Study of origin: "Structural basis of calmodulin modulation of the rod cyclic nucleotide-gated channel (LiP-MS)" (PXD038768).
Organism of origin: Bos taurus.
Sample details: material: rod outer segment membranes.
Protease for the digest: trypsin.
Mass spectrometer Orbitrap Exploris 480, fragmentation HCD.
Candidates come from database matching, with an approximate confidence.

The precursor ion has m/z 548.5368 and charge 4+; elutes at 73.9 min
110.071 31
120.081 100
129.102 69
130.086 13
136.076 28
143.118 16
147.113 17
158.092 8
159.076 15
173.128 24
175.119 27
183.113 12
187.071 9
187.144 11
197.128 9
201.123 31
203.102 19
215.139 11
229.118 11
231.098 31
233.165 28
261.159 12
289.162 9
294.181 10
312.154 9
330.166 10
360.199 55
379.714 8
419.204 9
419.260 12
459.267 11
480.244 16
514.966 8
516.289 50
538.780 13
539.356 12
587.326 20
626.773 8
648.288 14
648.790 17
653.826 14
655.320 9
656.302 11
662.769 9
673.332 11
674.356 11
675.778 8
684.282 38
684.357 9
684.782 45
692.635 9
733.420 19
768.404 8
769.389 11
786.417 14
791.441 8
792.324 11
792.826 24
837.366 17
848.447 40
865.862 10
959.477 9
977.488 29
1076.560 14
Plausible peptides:
1) QKGPDFLVTEVEN(+0.98)GGSLGSKK, 90%
Mods: deamidation on N13 | Chemical formula: C95H155N25O34 | Mass error: +0.6 ppm | Matched intensity: 37% | Bond coverage: 9 of 20 | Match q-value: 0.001 | Measured neutral mass: 2190.118 Da
Marked peaks:
  147.113 y1 +K
  419.260 y4 +GSK
  733.420 y8
  848.447 y9 +N(+0.98)
  977.488 y10 +E
  1076.560 y11 +V
  538.780 y11++
  653.826 y13++ +TE
  673.332 b6
  786.417 b7 +L
  129.102 y1-H2O
  130.086 y1-NH3
  959.477 y10-H2O
  480.244 y10-H2O++
  120.081 b2-H2O++
  655.320 b6-H2O
  656.302 b6-NH3
  768.404 b7-H2O
  769.389 b7-NH3
  312.154 internal VTE-H2O
  330.166 internal VTE